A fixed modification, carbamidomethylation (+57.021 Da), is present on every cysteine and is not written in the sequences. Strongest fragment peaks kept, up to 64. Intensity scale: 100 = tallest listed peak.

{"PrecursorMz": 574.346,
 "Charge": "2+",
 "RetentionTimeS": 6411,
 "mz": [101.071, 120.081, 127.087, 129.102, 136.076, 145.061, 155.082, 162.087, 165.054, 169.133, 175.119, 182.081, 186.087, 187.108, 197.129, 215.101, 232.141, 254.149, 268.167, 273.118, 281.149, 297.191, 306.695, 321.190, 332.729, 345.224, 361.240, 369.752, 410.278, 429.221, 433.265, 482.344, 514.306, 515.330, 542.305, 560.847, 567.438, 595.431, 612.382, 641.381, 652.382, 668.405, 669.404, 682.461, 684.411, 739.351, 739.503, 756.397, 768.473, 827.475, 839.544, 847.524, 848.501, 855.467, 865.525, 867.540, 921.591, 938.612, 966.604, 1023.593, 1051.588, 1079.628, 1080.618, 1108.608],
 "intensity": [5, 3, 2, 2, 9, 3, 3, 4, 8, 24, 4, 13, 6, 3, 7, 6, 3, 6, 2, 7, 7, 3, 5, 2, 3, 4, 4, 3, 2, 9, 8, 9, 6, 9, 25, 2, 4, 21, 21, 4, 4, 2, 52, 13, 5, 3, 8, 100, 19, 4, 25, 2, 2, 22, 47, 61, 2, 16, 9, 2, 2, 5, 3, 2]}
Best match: RLVLLSGQVY
Estimated probability: 0.99
Not ruled out: none found
Elemental formula: C53H90N14O14
Matched intensity: 30%
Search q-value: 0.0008
Protein: 2-oxoglutarate dehydrogenase, mitochondrial (KGD1, P20967)
Taxon: Saccharomyces cerevisiae
Measured neutral mass: 1146.677 Da
Residues whose order the peaks leave open: R1-L4, G7-Q8
Interpreted peaks: 101.071 immonium Q; 136.076 immonium Y; 182.081 y1; 273.118 internal SGQ; 281.149 y2; 332.729 b6-18(2+); 361.240 b7-18(2+); 482.344 b4; 595.431 b5; 682.461 b6; 839.544 a8; 867.540 b8; 938.612 a9; 966.604 b9

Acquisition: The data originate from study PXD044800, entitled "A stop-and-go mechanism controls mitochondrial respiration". Biological source: Saccharomyces cerevisiae. The enzyme used for digestion was trypsin. The instrument in this experiment was Orbitrap Exploris 480.